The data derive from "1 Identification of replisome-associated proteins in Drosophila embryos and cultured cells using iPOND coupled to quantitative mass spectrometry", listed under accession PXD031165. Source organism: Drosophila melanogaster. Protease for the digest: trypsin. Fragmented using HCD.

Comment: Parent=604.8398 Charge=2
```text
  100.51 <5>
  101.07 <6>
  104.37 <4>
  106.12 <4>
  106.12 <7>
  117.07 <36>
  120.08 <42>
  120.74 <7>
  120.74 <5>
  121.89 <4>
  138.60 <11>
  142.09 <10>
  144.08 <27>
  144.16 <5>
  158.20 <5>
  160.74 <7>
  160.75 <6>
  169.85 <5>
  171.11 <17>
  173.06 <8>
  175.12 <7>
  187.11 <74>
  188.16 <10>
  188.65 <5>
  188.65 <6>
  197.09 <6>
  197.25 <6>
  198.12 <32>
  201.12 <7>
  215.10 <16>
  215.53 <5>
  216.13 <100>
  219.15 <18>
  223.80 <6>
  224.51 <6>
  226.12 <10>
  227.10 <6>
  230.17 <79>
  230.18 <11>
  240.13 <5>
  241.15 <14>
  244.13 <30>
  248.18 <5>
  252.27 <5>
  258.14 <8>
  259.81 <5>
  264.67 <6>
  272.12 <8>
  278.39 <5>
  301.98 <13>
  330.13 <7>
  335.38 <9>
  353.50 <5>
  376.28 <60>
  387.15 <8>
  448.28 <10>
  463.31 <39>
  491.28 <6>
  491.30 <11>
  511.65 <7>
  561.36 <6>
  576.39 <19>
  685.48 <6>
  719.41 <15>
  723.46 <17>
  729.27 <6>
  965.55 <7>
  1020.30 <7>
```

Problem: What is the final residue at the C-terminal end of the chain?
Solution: K, lysine.

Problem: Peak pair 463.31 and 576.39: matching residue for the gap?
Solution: With a residue mass of 113.08, leucine or isoleucine (L/I) matches the gap of 113.08.

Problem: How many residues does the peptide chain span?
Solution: 9 residues in total.

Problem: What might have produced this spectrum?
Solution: DVDGVFLSK(+229.16), 99%

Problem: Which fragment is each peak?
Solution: 376.28: y1, 463.31: y2, 576.39: y3, 723.46: y4, 215.10: b2, 330.13: b3, 387.15: b4, 197.09: b2-H2O, 187.11: a2, 272.12: internal-VDG, 120.08: immonium F, 230.17: tag ion

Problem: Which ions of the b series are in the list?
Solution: b2, b3 and b4.

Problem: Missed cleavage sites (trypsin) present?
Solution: No, none.